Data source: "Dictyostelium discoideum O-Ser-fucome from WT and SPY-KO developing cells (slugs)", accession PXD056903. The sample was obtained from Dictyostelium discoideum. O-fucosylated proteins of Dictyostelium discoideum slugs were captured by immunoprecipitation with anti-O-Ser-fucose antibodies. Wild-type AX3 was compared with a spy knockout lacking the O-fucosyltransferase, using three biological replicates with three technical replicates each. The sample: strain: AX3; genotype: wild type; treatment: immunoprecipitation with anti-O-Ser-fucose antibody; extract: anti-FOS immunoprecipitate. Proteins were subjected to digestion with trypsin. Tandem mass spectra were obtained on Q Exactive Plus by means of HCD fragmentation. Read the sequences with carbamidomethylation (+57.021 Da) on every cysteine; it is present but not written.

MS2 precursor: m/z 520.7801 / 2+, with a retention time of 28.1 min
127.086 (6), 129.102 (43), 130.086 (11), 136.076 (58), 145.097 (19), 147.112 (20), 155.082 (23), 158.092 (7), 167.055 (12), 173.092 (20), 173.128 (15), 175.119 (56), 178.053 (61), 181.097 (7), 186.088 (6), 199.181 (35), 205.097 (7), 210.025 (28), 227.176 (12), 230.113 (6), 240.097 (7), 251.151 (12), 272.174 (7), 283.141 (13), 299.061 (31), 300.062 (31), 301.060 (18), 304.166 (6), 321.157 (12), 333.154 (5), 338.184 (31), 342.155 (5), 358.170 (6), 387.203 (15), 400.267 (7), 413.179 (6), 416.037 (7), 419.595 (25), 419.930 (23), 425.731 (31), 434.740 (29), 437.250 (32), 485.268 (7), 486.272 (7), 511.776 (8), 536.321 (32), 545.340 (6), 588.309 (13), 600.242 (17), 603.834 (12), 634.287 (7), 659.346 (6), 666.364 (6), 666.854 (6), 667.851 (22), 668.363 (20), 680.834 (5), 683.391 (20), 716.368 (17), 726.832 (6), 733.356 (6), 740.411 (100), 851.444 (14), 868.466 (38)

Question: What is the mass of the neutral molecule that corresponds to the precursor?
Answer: 1039.546 Da; that is (m/z − 1.00728) times 2.

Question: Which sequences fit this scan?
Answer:
1. ATQGFVVYR (very high, 99%)

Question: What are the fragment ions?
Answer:
imm. Y: 136.076
a2: 145.097
b2-H2O: 155.082
y1-NH3: 158.092
b2: 173.092
y1: 175.119
int. QG: 186.088
int. GF: 205.097
int. TQ: 230.113
b3-H2O: 283.141
int. GFV: 304.166
y2-NH3: 321.157
int. QGF: 333.154
y2: 338.184
b4: 358.170
y7++: 434.740
y3: 437.250
y8++: 485.268
precursor-H2O++: 511.776
y4: 536.321
y5-NH3: 666.364
y5: 683.391
y6: 740.411
y7-NH3: 851.444
y7: 868.466

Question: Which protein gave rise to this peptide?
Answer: Large ribosomal subunit protein eL15 (rpl15-1, Q86K01), residues 55 to 63.

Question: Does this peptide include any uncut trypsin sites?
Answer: It has none.

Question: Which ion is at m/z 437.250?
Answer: mz=437.250; ion=y3; description=the last 3 residues (VYR), charge 1+